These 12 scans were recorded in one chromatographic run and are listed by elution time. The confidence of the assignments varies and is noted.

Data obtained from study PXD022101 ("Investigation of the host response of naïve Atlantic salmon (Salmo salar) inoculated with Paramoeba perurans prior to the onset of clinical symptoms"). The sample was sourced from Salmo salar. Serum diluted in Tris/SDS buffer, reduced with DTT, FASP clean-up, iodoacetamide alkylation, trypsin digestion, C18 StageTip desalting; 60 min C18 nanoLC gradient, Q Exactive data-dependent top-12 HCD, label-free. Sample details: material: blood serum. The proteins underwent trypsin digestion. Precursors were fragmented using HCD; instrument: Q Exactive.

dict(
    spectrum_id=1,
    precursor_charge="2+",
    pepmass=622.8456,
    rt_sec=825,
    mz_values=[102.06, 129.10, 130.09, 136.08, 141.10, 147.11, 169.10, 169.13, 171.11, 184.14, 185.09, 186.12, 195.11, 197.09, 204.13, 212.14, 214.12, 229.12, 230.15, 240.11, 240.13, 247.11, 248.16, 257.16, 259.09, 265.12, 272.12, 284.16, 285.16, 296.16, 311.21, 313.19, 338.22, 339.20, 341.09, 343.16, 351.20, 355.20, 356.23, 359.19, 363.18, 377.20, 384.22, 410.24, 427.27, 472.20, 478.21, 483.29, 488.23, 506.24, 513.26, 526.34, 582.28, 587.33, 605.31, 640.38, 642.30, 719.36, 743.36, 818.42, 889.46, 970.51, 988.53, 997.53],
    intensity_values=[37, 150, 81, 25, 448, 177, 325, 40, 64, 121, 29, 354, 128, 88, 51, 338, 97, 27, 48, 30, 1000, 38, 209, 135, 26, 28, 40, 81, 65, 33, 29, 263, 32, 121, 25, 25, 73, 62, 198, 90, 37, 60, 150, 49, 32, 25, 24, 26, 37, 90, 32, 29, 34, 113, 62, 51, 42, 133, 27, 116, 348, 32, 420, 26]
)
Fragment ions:
- b2-NH3, 240.13
- y9, 988.53
- int VN-CO, 186.12
- y8, 889.46
- int VNV, 313.19
- y2, 248.16
- b3, 356.23
- y1, 147.11
- int VAVN, 384.22
- y1-H2O, 129.10
- b2, 257.16
- y6, 719.36
- b3-NH3, 339.20
- y7, 818.42
- y10^2, 587.33
- int VN, 214.12
- y3-H2O, 359.19
- y4, 506.24
- y1-NH3, 130.09
- int AVN, 285.16
- int VA, 171.11
- y5, 605.31
- y3, 377.20
- b6, 640.38
- b4-NH3, 410.24
- y2-H2O, 230.15
- y4-H2O, 488.23
- imm E, 102.06
- b3-H2O, 338.22
- b4, 427.27
- y9-H2O, 970.51
- b5, 526.34
- int VE, 229.12
- b9, 997.53
- int EE, 259.09
- int NVEE, 472.20
- int NVE, 343.16
Leading candidate: AK(+57.02)VAVNVEETK (leaning, 75%)

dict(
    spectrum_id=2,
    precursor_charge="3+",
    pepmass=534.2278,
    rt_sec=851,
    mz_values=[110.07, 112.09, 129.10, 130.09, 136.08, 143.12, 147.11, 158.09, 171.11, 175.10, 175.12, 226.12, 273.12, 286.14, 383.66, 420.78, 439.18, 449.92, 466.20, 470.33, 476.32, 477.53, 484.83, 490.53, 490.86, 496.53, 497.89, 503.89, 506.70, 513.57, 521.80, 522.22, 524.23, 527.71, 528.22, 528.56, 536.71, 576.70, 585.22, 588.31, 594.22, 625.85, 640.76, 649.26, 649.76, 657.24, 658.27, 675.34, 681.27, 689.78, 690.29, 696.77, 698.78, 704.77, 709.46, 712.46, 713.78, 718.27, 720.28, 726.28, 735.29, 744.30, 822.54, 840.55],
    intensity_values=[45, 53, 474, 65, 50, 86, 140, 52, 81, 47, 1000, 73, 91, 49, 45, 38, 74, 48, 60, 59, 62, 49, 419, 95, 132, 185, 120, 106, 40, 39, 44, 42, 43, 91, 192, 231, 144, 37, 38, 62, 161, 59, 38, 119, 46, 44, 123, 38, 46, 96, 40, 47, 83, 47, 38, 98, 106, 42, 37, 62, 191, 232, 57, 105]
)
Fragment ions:
- y1, 175.12
- y13^2, 744.30
- precursor-NH3^3, 528.56
- precursor-H2O^3, 528.22
- y13-H2O^2, 735.29
- y13^3, 496.53
- y10^2, 594.22
- y11^2, 658.27
- y11-H2O^2, 649.26
- b13^2, 713.78
- y2-NH3, 273.12
- a2, 143.12
- b2, 171.11
- y11^3, 439.18
- y5, 588.31
- imm R-NH3, 112.09
- y1-NH3, 158.09
- y12^3, 477.53
- b3, 286.14
- b13-H2O^2, 704.77
- y11-NH3^2, 649.76
- b7^2, 383.66
- y10-H2O^2, 585.22
- y6, 675.34
Leading candidate: LGDKDAQC(+57.02)SGLQDR and a calcium ion in place of two protons (+37.947 Da), position not fixed by the fragments (fairly confident, 90%)
Organism: Salmo salar

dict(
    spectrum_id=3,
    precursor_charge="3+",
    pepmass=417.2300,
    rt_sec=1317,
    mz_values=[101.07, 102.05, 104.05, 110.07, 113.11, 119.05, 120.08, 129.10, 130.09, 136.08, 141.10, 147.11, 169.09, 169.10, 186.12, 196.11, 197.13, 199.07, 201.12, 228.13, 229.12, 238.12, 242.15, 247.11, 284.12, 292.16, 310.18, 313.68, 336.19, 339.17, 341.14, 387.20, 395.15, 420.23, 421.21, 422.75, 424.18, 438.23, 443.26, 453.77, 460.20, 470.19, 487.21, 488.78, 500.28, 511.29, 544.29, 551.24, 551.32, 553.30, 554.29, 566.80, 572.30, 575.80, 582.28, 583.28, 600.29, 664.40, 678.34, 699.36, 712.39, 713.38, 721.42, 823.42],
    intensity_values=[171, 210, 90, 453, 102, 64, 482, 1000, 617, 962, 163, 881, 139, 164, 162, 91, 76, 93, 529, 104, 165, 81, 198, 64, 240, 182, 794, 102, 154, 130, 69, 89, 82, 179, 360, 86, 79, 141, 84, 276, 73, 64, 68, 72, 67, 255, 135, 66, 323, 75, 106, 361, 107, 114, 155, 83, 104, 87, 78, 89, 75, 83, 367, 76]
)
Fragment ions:
- y1-H2O, 129.10
- imm Y, 136.08
- y1, 147.11
- y2, 310.18
- y1-NH3, 130.09
- a2, 201.12
- y6, 721.42
- y9-H2O^2, 566.80
- y3-NH3, 421.21
- y4, 551.32
- y7^2, 453.77
- y8^2, 511.29
- imm E, 102.05
- int LQ, 242.15
- y2-H2O, 292.16
- y3-H2O, 420.23
- imm Q, 101.07
- b2, 229.12
- y3, 438.23
- y9^2, 575.80
- b6, 699.36
- y5, 664.40
- int EDK(+57.02)G, 487.21
Leading candidate: VEDK(+57.02)GLLQYK (leaning, 75%)

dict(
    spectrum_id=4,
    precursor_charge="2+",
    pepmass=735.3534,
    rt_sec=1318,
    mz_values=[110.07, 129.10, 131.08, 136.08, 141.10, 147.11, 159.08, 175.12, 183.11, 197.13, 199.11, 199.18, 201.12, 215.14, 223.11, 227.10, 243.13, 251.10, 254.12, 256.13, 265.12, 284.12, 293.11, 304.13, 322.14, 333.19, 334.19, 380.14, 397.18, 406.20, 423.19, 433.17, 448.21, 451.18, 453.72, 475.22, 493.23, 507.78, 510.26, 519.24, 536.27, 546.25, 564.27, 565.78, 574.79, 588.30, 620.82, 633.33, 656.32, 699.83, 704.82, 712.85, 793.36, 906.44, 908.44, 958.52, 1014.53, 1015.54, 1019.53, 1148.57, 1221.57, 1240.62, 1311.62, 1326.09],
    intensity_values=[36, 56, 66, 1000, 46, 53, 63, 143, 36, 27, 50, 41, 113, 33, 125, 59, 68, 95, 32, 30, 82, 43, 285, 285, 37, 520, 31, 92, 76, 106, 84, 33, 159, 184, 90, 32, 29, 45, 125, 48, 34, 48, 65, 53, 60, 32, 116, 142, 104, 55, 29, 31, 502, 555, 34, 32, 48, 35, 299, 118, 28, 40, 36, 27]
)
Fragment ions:
- imm Y, 136.08
- y7, 906.44
- y3, 333.19
- y6, 793.36
- y8, 1019.53
- int YE, 293.11
- b3-H2O, 304.13
- b4, 451.18
- y4, 448.21
- y1, 175.12
- y5, 633.33
- int SY-CO, 223.11
- y8^2, 510.26
- y9, 1148.57
- y10^2, 656.32
- int SY, 251.10
- int SYE, 380.14
- y7^2, 453.72
- a4, 423.19
- int YE-CO, 265.12
- y6^2, 397.18
- int EL, 243.13
- a2, 131.08
- b5, 564.27
- b2, 159.08
- y9^2, 574.79
- y11^2, 699.83
- y9-H2O^2, 565.78
- b5-H2O, 546.25
- b3, 322.14
- y10, 1311.62
- int EL-CO, 215.14
- b4-H2O, 433.17
- int SYEL, 493.23
Leading candidate: ASYELLC(+57.02)K(+57.02)DGTR (leaning, 75%)

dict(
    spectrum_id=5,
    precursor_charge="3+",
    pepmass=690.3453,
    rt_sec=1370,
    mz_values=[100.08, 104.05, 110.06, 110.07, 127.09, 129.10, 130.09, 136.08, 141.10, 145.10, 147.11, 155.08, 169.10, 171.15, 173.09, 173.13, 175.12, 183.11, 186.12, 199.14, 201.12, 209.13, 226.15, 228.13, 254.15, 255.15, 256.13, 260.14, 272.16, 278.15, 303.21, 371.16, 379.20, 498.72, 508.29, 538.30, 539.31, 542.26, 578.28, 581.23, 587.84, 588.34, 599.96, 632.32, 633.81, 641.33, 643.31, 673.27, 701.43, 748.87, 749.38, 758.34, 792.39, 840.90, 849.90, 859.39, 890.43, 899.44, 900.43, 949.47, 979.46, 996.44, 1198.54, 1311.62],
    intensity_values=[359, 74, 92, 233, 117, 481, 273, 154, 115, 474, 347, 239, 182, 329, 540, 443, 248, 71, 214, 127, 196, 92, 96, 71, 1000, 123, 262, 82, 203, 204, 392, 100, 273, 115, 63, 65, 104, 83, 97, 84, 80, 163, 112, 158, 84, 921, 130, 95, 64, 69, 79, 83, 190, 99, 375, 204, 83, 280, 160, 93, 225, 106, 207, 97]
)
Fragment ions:
- b3-H2O, 254.15
- b2, 173.09
- y1-H2O, 129.10
- a2, 145.10
- int TV-CO, 173.13
- y14^2, 849.90
- y1, 147.11
- int VV-CO, 171.15
- y15^2, 899.44
- y1-NH3, 130.09
- y3, 379.20
- b2-H2O, 155.08
- imm H, 110.07
- y10, 1198.54
- y7, 859.39
- y2, 278.15
- b3, 272.16
- int TV, 201.12
- y13^2, 792.39
- imm Y, 136.08
- y5, 643.31
- int VV, 199.14
- y8^2, 498.72
- y15^3, 599.96
- y8, 996.44
- y6-NH3^2, 371.16
- y14-H2O^2, 840.90
- y11, 1311.62
- y6, 758.34
- y15-H2O^2, 890.43
- y4, 542.26
- y2-H2O, 260.14
- imm M, 104.05
- int TV-H2O, 183.11
- y12^2, 748.87
Leading candidate: ATVVDSK(+57.02)LTTHTDTYTMK (fairly confident, 90%)
Chemical formula: C88H145N23O32S
Calculated monoisotopic mass: 2068.0147 Da
Share of listed intensity explained: 62%

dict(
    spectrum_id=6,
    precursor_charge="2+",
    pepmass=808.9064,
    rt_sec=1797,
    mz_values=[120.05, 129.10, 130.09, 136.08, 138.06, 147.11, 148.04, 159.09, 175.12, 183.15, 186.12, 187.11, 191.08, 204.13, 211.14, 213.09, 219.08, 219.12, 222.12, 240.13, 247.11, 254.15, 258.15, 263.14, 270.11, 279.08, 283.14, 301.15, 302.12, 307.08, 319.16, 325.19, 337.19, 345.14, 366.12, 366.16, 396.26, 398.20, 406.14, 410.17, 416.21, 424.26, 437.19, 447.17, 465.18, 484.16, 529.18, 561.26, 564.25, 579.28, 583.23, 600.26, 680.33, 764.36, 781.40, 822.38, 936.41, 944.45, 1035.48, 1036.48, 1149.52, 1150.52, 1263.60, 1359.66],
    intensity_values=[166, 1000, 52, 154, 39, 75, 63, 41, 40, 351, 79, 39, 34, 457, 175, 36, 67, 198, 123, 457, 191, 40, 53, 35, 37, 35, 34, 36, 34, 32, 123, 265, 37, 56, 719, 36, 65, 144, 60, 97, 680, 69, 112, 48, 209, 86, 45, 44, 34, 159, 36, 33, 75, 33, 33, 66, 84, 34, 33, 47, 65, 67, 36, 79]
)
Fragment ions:
- y1-H2O, 129.10
- y4, 416.21
- y2, 204.13
- b2-H2O, 240.13
- int PLN, 325.19
- y5, 579.28
- imm Y, 136.08
- y4-H2O, 398.20
- y3, 319.16
- y8, 936.41
- y2-H2O, 186.12
- y12, 1359.66
- y1, 147.11
- y12^2, 680.33
- int PLNV, 424.26
- y10 M+1, 1150.52
- y7, 822.38
- y10, 1149.52
- b2, 258.15
- y1-NH3, 130.09
- imm W, 159.09
- y2-NH3, 187.11
- int PN(+0.98)G, 270.11
- b3-H2O, 337.19
- y9, 1035.48
Leading candidate: EKPLNVNGWYPN(+0.98)GK (confident, 99%)
Chemical formula: C74H109N19O22
Calculated monoisotopic mass: 1615.7995 Da
Share of listed intensity explained: 55%
Organism: Salmo salar

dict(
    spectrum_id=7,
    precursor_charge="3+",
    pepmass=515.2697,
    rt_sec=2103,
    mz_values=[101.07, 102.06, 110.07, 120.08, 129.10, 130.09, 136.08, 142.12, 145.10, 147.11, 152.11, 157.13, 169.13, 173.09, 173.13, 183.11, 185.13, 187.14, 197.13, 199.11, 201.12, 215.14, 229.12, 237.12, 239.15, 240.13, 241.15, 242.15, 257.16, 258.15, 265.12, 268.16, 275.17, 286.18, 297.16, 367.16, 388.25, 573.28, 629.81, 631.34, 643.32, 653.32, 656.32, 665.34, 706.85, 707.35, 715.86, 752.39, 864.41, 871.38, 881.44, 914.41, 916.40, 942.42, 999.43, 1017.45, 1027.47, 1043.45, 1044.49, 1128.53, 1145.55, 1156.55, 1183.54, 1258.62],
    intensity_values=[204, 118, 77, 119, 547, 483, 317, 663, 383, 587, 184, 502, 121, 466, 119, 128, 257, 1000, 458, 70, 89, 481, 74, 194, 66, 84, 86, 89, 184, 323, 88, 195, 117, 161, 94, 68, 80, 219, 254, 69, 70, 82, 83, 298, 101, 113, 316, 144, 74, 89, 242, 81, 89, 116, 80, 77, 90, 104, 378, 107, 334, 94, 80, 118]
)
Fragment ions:
- a2, 187.14
- y1, 147.11
- y1-H2O, 129.10
- int AL-CO, 157.13
- y1-NH3, 130.09
- b2, 215.14
- int TA, 173.09
- b2-H2O, 197.13
- int TA-CO, 145.10
- y8, 1044.49
- y9, 1145.55
- y2-NH3, 258.15
- imm Y, 136.08
- y12^2, 715.86
- y11^2, 665.34
- int AL, 185.13
- y10^2, 629.81
- y7, 881.44
- y9^2, 573.28
- imm Q, 101.07
- b3-H2O, 268.16
- int TY-CO, 237.12
- y2-H2O, 257.16
- b3, 286.18
- y6, 752.39
- imm E, 102.06
- y10, 1258.62
- y2, 275.17
- y12-NH3^2, 707.35
- y9-NH3, 1128.53
- y12-H2O^2, 706.85
- b10, 1156.55
- y8-NH3, 1027.47
- int LQ, 242.15
- int EV-CO, 201.12
- int TY, 265.12
- y11-H2O^2, 656.32
- y5, 653.32
- y3, 388.25
- int EV, 229.12
- y7-NH3, 864.41
Leading candidate: ITALTYEVNELQK with a sodium ion in place of a proton (+21.982 Da) (unlocalised) (fairly confident, 90%)
Organism: Salmo salar

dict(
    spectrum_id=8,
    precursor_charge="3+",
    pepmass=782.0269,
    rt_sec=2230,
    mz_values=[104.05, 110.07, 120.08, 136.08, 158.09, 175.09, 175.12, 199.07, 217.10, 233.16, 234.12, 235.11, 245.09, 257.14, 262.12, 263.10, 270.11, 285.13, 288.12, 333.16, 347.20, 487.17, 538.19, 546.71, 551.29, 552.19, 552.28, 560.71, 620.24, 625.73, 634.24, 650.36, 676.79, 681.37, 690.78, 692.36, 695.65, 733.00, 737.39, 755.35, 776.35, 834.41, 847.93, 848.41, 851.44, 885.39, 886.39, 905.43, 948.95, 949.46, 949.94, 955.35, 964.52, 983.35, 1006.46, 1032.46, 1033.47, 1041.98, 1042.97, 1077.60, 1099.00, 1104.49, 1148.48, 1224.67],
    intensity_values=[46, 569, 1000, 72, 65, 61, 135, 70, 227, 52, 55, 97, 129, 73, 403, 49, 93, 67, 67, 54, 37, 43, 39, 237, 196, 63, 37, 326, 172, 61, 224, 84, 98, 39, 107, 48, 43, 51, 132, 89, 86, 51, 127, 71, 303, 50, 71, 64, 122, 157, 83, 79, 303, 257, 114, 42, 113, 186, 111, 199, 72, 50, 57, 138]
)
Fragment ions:
- imm F, 120.08
- imm H, 110.07
- b2, 262.12
- b10^2, 560.71
- y8, 851.44
- y9, 964.52
- b9, 983.35
- b11^2, 634.24
- y10, 1077.60
- y5, 551.29
- y19^2, 1041.98
- y17^2 M+1, 949.46
- y11, 1224.67
- y1, 175.12
- y7, 737.39
- b2-NH3, 245.09
- y17^2, 948.95
- y18^2, 1006.46
- y19-NH3^2, 1033.47
- b12^2, 690.78
- precursor-NH3^3, 776.35
- y6, 650.36
- a9, 955.35
- int HF-CO, 257.14
- y20^2, 1099.00
- int HF, 285.13
- y1-NH3, 158.09
- y16^2, 905.43
- b10-NH3^2, 552.19
- b11-NH3^2, 625.73
- a2, 234.12
- b3, 333.16
- y8-NH3, 834.41
- y20^3, 733.00
- y12^2, 681.37
- y3, 347.20
Leading candidate: FNADSDSSHHFILNSVGFATR and a sodium ion in place of a proton (+21.982 Da), position not fixed by the fragments (fairly confident, 90%)
Organism: Salmo salar

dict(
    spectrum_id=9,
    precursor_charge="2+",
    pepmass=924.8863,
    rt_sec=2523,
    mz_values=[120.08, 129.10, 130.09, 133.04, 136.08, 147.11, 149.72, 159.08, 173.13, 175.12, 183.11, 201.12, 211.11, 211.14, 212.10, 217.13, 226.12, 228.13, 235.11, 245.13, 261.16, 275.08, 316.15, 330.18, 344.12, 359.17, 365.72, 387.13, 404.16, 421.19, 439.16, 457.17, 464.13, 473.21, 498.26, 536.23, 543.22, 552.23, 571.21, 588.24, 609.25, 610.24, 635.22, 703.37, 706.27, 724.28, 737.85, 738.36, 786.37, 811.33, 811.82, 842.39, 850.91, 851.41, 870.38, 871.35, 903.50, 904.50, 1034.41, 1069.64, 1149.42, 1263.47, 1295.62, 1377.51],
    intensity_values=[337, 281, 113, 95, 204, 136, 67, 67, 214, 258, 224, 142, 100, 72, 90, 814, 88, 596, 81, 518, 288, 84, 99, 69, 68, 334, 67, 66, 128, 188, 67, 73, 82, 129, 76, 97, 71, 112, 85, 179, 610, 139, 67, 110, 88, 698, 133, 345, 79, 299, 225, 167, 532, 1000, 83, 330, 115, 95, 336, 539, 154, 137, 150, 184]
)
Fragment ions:
- y6, 724.28
- y5, 609.25
- b2, 228.13
- imm F, 120.08
- y8, 1034.41
- int NPF, 359.17
- y7, 871.35
- y13^2, 811.33
- y2, 261.16
- y1-H2O, 129.10
- imm Y, 136.08
- y3, 421.19
- y11, 1377.51
- int PFNND, 588.24
- y9, 1149.42
- y10, 1263.47
- y1, 147.11
- int NPFN, 473.21
- y3-NH3, 404.16
- y1-NH3, 130.09
- y4, 552.23
- b2-NH3, 211.11
- imm C(cam), 133.04
- int N(+0.98)GMC(+57.02), 464.13
- int NND, 344.12
Leading candidate: INPFNNDYFN(+0.98)GMC(+57.02)NK (confident, 99%)
Chemical formula: C80H113N21O26S2
Calculated monoisotopic mass: 1847.7607 Da
Share of listed intensity explained: 45%
Organism: Salmo salar

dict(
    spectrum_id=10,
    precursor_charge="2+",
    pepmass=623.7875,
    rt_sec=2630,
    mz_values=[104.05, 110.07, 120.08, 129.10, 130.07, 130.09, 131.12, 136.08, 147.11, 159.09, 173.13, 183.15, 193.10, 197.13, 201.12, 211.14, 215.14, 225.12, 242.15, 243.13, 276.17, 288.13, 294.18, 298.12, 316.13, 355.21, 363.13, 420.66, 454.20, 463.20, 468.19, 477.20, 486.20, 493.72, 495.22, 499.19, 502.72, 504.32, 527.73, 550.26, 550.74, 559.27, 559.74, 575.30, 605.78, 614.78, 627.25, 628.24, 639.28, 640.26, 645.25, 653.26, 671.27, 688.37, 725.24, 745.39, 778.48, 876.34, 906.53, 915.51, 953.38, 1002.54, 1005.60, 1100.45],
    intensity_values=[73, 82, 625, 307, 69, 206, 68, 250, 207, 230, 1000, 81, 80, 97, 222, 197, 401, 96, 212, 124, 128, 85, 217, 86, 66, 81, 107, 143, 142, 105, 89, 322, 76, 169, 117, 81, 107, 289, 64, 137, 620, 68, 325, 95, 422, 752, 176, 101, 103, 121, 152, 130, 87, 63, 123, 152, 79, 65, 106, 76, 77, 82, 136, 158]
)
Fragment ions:
- precursor-H2O^2, 614.78
- imm F, 120.08
- a2, 215.14
- y1-H2O, 129.10
- y4, 504.32
- y2, 294.18
- y1, 147.11
- y1-NH3, 130.09
- y8-H2O^2, 493.72
- b9, 1100.45
- y9-H2O^2, 550.26
- y2-H2O, 276.17
- b2, 243.13
- b6-H2O, 725.24
- y8^2, 502.72
- b5, 628.24
- b2-H2O, 225.12
- int LFAE(+37.95), 499.19
- b8, 953.38
- y9^2, 559.27
Leading candidate: ELFAEDPLFK + a calcium ion in place of two protons (+37.947 Da) (site open) (fairly confident, 90%)
Organism: Salmo salar

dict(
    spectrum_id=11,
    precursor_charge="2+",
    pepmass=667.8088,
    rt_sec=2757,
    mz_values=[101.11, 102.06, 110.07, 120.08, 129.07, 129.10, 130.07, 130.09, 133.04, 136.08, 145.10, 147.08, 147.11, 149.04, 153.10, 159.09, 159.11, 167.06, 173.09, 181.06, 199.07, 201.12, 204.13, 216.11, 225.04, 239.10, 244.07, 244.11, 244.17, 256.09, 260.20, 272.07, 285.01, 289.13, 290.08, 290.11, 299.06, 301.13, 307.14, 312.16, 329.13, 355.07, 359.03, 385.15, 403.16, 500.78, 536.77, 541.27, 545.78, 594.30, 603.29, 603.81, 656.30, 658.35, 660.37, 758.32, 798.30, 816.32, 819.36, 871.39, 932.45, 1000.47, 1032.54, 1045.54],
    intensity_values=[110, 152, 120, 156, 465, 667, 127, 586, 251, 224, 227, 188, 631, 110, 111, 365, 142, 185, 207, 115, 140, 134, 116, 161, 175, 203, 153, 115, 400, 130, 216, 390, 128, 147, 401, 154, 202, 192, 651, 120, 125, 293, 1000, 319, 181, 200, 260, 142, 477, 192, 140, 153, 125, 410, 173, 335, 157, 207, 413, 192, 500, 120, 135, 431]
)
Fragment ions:
- y1-H2O, 129.10
- y2, 307.14
- y1, 147.11
- y1-NH3, 130.09
- y7, 932.45
- y8, 1045.54
- y6, 819.36
- b2, 290.08
- b2-H2O, 272.07
- b3-H2O, 385.15
- imm C(cam), 133.04
- imm Y, 136.08
- b6, 816.32
- b3, 403.16
- b6-H2O, 798.30
- y2-NH3, 290.11
- a1, 102.06
- y2-H2O, 289.13
- y9^2, 603.29
- y5, 656.30
- imm K, 101.11
Leading candidate: EC(+57.02)LLYDLVC(+57.02)K + a sodium ion in place of a proton (+21.982 Da) (site open) (fairly confident, 90%)

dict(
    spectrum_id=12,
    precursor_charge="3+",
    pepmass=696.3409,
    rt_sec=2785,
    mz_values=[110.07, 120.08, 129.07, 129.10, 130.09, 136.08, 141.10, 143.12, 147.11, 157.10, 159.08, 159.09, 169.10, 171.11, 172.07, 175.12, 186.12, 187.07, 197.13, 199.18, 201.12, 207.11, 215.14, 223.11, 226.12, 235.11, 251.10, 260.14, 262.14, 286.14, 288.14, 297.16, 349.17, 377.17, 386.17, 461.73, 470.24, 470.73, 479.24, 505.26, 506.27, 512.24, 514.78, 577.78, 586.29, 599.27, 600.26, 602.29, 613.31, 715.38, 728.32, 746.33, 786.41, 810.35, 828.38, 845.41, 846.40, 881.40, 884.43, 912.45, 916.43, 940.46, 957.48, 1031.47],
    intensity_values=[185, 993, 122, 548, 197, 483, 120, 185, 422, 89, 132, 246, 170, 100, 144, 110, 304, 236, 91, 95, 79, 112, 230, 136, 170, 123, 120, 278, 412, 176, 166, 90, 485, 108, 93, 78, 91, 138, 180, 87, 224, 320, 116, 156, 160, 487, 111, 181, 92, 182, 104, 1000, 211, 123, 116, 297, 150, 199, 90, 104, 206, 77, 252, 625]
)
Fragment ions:
- y6, 746.33
- imm F, 120.08
- y9, 1031.47
- y1-H2O, 129.10
- y5, 599.27
- y3, 349.17
- imm Y, 136.08
- y1, 147.11
- y2, 262.14
- y4, 512.24
- y7, 845.41
- a2, 260.14
- b8, 957.48
- imm W, 159.09
- int DA, 187.07
- b6, 786.41
- y1-NH3, 130.09
- int AV-CO, 143.12
- b5, 715.38
- b4, 602.29
- b8^2, 479.24
- int VDA, 286.14
- b2, 288.14
- b10^2, 586.29
- b10-NH3^2, 577.78
- int NG, 172.07
- b8-NH3^2, 470.73
- int SY-CO, 223.11
- int DA-CO, 159.08
- int FS, 235.11
- int SY, 251.10
- y7-NH3, 828.38
- int FS-CO, 207.11
- y6-H2O, 728.32
- int AV, 171.11
- int NGVD, 386.17
- b8-H2O^2, 470.24
- int GV, 157.10
- b8-NH3, 940.46
Leading candidate: TWK(+57.02)ELANGVDAVFSYSDK (leaning, 65%); else (+57.02)-TWKELANGVDAVFSYSDK (doubtful, 5%)